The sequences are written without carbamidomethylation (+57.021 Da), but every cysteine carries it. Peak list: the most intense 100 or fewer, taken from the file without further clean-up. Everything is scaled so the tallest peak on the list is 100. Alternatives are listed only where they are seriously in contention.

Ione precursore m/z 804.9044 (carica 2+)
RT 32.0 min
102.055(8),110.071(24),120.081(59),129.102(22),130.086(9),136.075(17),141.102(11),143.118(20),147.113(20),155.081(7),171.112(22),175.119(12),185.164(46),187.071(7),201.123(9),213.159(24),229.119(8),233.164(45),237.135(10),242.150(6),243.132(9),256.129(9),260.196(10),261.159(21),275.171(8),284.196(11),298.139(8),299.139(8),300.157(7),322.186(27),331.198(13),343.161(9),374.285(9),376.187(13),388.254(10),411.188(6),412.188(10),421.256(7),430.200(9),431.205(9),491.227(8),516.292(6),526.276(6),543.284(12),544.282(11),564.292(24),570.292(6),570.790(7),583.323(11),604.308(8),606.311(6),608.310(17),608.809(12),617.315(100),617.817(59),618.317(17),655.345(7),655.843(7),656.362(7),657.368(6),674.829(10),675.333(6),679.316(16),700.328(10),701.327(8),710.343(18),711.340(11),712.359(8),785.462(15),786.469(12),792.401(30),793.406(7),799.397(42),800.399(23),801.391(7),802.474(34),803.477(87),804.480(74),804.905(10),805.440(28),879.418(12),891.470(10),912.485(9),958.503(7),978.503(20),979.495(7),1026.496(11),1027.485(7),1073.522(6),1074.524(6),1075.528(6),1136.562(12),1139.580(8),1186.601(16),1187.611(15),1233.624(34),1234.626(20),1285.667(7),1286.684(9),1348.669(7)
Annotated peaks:
| m/z | ion |
|---|---|
| 120.081 | imm(F) |
| 129.102 | y1-H2O |
| 130.086 | y1-NH3 |
| 147.113 | y1 |
| 155.081 | PG internal |
| 185.164 | VL-CO internal |
| 201.123 | LD-CO internal |
| 213.159 | VL internal |
| 229.119 | LD internal |
| 233.164 | a2 |
| 256.129 | PGT internal |
| 261.159 | b2 |
| 343.161 | PGTS internal |
| 376.187 | b3 |
| 564.292 | y4 |
| 608.310 | y11-H2O++ |
| 608.809 | y11-H2O++ iso1 |
| 617.315 | y11++ |
| 617.817 | y11++ iso1 |
| 618.317 | y11++ iso2 |
| 674.829 | y12++ |
| 675.333 | y12++ iso1 |
| 679.316 | y5 |
| 700.328 | b7-H2O |
| 701.327 | b7-H2O iso1 |
| 792.401 | y6 |
| 793.406 | y6 iso1 |
| 799.397 | b8-H2O |
| 800.399 | b8-H2O iso1 |
| 804.905 | prec++ |
| 891.470 | y7 |
| 912.485 | b9-H2O |
| 978.503 | y8 |
| 1136.562 | y10 |
| 1233.624 | y11 |
| 1234.626 | y11 iso1 |
Proposed peptide: FLDPGTSVLDTCRK
Confidence: secure, 99%
Modifications: only the fixed ones
Bond coverage: 9 of 13
Order not shown by the fragments: F1-L2, G5-T6, T11-R13
Probable second peptide in the scan: AIHVLDVEQGQLER, 2+, precursor 803.93. Ions: y1 175.119, b3 322.186, b4 421.256, y9 1073.522, y10 1186.601, y11 1285.667

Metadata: Biological source: Homo sapiens. Recorded for this sample: run type: fraction series; strain: MHCC97H; material: cells; health: hepatocellular carcinoma; method: Q Exactive, data-dependent LC-MS/MS. Fragmentation = HCD.